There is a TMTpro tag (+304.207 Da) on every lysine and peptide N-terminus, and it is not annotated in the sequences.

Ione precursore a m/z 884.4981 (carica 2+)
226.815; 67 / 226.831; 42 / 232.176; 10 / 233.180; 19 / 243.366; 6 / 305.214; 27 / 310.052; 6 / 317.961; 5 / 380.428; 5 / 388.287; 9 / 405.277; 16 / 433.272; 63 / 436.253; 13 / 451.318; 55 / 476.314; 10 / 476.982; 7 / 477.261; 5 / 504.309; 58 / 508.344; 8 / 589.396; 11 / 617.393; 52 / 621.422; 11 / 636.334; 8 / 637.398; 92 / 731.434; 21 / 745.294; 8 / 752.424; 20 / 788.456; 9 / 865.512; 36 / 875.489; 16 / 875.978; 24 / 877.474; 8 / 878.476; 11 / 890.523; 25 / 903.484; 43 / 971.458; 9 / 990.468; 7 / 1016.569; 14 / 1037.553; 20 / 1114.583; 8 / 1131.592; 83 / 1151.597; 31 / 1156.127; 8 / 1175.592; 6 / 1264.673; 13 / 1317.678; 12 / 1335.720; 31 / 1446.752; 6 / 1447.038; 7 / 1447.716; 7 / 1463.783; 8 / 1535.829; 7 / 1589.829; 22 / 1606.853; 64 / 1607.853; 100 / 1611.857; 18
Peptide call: QAINGDLDWK - high, 99%
Modifications: only the fixed ones
Molecular formula: C67[13C]14H128N16[15N]4O23
Monoisotopic mass: 1766.9812 Da
Matched intensity: 58%
Observed mass: 1766.982 Da
Residues the ladder does not order: none
Fragment ions: cleaved tag = 305.214, a1 = 405.277, b1 = 433.272, y1 = 451.318, a2 = 476.314, b2 = 504.309, a3 = 589.396, b3 = 617.393, y2 = 637.398, b4 = 731.434, y3 = 752.424, b5 = 788.456, y4 = 865.512, parent-H2O++ = 875.489, parent-NH3++ = 875.978, b6 = 903.484, b7 = 1016.569, y6 = 1037.553, b8 = 1131.592, y7 = 1151.597, y8 = 1264.673, b9 = 1317.678, y9 = 1335.720

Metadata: Proteolysis was carried out with trypsin. Data were collected on Orbitrap Fusion Lumos.